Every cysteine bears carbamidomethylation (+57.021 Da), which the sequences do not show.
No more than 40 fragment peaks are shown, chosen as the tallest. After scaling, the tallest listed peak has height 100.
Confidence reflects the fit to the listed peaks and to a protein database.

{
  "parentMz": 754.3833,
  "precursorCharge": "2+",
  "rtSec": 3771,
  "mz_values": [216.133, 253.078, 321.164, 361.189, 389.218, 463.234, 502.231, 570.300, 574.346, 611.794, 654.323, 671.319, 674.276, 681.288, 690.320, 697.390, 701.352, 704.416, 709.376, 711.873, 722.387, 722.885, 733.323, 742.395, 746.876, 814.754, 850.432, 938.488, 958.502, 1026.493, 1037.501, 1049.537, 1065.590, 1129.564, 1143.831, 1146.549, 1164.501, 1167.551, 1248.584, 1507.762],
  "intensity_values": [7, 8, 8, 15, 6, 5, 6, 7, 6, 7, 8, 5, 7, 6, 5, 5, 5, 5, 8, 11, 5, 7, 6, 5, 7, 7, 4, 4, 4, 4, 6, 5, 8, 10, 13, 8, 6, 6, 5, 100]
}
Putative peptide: SKYGNLFQM[Oxidation]YLK - fairly high, 90%
PTMs: oxidation on M9 | Theoretical neutral mass: 1506.7541 Da | Precursor mass error: -1.4 ppm | Intensity explained: 45% | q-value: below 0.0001 | Neutral mass: 1506.752 Da | Order not fixed by the main ion series: S1-K2, G4-N5, L6-Q8, M9-Y10, L11-K12
Marked peaks:
1507.762 → precursor
361.189 → b3-18
1129.564 → y9
722.885 → precursor-64^2+ isotope
570.300 → y4
216.133 → b2
722.387 → precursor-64^2+
1248.584 → b10
938.488 → b8
958.502 → y7

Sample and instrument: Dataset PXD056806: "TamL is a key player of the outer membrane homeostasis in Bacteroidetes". Sampled organism(s): Flavobacterium johnsoniae. enzyme=trypsin. The measurements were made on timsTOF Pro.